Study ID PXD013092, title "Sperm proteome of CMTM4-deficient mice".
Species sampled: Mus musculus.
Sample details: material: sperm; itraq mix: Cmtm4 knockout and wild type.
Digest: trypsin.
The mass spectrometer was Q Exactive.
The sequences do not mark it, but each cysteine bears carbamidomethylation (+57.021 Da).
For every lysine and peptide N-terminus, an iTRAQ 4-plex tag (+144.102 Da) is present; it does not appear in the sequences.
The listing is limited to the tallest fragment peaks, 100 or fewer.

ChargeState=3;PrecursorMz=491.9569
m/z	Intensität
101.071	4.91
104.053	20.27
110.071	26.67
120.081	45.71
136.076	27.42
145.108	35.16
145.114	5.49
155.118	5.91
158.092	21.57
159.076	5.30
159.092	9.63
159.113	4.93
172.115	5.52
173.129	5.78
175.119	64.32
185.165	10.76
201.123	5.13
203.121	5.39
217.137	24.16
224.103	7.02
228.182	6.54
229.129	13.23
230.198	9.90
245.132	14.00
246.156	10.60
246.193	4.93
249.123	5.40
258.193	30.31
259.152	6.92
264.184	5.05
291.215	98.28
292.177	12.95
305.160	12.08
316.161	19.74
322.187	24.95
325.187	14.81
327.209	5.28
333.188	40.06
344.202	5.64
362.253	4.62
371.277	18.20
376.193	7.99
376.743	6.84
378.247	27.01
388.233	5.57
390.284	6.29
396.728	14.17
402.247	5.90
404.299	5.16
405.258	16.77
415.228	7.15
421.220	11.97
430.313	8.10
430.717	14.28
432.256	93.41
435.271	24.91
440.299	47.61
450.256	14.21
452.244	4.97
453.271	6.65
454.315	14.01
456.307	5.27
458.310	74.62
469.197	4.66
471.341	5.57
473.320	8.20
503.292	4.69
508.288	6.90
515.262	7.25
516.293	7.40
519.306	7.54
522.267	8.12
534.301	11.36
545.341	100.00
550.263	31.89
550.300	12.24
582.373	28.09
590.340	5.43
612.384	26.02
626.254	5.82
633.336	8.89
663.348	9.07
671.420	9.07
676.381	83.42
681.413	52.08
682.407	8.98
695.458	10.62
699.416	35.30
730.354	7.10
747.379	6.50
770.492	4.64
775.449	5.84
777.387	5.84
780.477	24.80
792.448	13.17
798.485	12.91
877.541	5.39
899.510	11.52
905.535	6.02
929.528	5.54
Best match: LLSPGSVMLVSAR (confidence 99%)
Mods: only the fixed ones
Precursor error: -1.2 ppm
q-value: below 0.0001
Organism: Mus musculus
Observed mass: 1472.849 Da
Order not shown by the fragments: P4-G5
Matched peaks:
m/z 545.341: y5
m/z 432.256: y4
m/z 676.381: y6
m/z 458.310: b3
m/z 175.119: y1
m/z 440.299: b3-H2O
m/z 333.188: y3
m/z 699.416: b6
m/z 145.108: whole tag
m/z 258.193: b1
m/z 612.384: b5
m/z 780.477: b7-H2O
m/z 217.137: internal ML-CO
m/z 158.092: y1-NH3
m/z 104.053: imm. M
m/z 316.161: y3-NH3
m/z 371.277: b2
m/z 245.132: internal ML
m/z 229.129: y2-NH3
m/z 798.485: b7
m/z 246.156: y2
m/z 230.198: a1
m/z 671.420: a6
m/z 430.313: a3
m/z 415.228: y4-NH3
m/z 775.449: y7
m/z 173.129: internal LS-CO
m/z 344.202: internal VML
m/z 388.233: y7++
m/z 929.528: b8
m/z 159.076: internal SA
m/z 201.123: internal LS
m/z 770.492: a7